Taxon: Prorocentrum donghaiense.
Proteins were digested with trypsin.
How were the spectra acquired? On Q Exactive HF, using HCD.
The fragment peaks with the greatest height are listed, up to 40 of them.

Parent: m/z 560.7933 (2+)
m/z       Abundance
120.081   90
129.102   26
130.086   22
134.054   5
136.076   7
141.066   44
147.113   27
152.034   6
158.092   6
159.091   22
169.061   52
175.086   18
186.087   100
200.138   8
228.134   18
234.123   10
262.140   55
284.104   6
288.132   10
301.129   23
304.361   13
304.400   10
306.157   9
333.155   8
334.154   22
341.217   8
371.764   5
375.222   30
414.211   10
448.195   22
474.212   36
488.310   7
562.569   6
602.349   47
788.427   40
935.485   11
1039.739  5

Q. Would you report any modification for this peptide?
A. None to report.

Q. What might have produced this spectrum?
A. ANFWNLIDK
How sure: 0.99
Alternative assignments: none

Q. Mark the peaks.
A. 147.113 y1, 262.140 y2, 375.222 y3, 488.310 y4, 602.349 y5, 788.427 y6, 935.485 y7, 186.087 b2, 333.155 b3, 129.102 y1-H2O, 130.086 y1-NH3, 169.061 b2-NH3, 158.092 a2, 200.138 internal-NL-CO, 228.134 internal-NL, 301.129 internal-WN, 306.157 internal-FW-CO, 334.154 internal-FW, 341.217 internal-NLI, 414.211 internal-WNL, 448.195 internal-NFW, 120.081 F immonium, 159.091 W immonium

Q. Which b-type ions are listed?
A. b2 and b3.

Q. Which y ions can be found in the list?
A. y1, y2, y3, y4, y5, y6 and y7.

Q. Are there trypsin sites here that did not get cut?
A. Zero.